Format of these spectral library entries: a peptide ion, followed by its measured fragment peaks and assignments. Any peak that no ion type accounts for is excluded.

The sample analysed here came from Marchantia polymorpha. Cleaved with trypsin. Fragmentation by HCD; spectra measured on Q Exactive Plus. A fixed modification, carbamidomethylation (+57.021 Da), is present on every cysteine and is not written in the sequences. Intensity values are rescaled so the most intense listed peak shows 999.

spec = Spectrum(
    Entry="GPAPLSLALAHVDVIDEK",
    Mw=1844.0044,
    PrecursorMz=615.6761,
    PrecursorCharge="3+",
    msms=[(102.0554, 32, "imm E"), (110.0713, 64, "imm H"), (127.0863, 513, "a2+"), (129.1022, 100, "y1-H2O+"), (130.0861, 63, "y1-NH3+"), (141.1018, 56, "int. PA-CO"), (147.1120, 142, "y1+"), (155.0809, 999, "b2+"), (169.0964, 67, "int. PA"), (173.1282, 32, "int. LS-CO"), (183.1484, 281, "int. PL-CO"), (198.1231, 106, "a3+"), (201.1223, 56, "int. LS"), (208.1068, 62, "b3-H2O+"), (211.1432, 144, "int. PL"), (226.1177, 274, "b3+"), (258.1438, 201, "y2-H2O+"), (272.1599, 50, "int. SLA"), (276.1542, 292, "y2+"), (280.1644, 37, "int. PLS-H2O"), (298.1751, 130, "int. PLS"), (369.2122, 28, "int. APLS"), (391.1803, 103, "y3+"), (411.2577, 54, "int. PLSL"), (477.7463, 48, "y8++"), (482.2973, 78, "int. PLSLA"), (504.2634, 47, "y4+"), (540.6356, 222, "y15+++"), (595.3795, 39, "int. PLSLAL"), (603.3329, 84, "y5+"), (605.3242, 65, "y11++"), (609.9974, 30, "p-NH3+++"), (661.8686, 64, "y12++"), (705.3831, 331, "y13++"), (718.3549, 94, "y6+"), (761.9257, 164, "y14++"), (810.4514, 383, "y15++"), (817.4286, 106, "y7+"), (845.9716, 101, "y16++"), (954.4847, 173, "y8+"), (1025.5210, 168, "y9+"), (1138.6033, 125, "y10+"), (1209.6418, 96, "y11+"), (1409.7616, 51, "y13+")]
)
How sure: 0.99

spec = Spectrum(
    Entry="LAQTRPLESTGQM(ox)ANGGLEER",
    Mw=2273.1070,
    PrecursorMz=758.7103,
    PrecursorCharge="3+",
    msms=[(101.0710, 296, "imm Q"), (157.1335, 280, "a2+"), (175.1185, 305, "y1+"), (185.1288, 248, "b2+"), (211.1424, 171, "int. PL"), (243.1326, 434, "int. LE"), (304.1609, 210, "y2+"), (433.2020, 149, "y3+"), (488.2126, 150, "y9-NH3++"), (551.7512, 150, "y10-H2O++"), (570.3336, 302, "b5+"), (603.3093, 261, "y5+"), (660.3295, 773, "y6+"), (715.3513, 310, "b13++"), (774.3721, 999, "y7+"), (780.4594, 145, "b7+"), (828.3807, 266, "y8-NH3+"), (845.4076, 938, "y8+"), (909.5081, 405, "b8+"), (928.4414, 233, "y9-CH4SO+"), (992.4332, 417, "y9+"), (996.5452, 213, "b9+"), (1045.4796, 188, "y19++"), (1081.0143, 155, "y20++"), (1097.5813, 300, "b10+"), (1154.6030, 315, "b11+"), (1282.6630, 237, "b12+")]
)
How sure: 0.99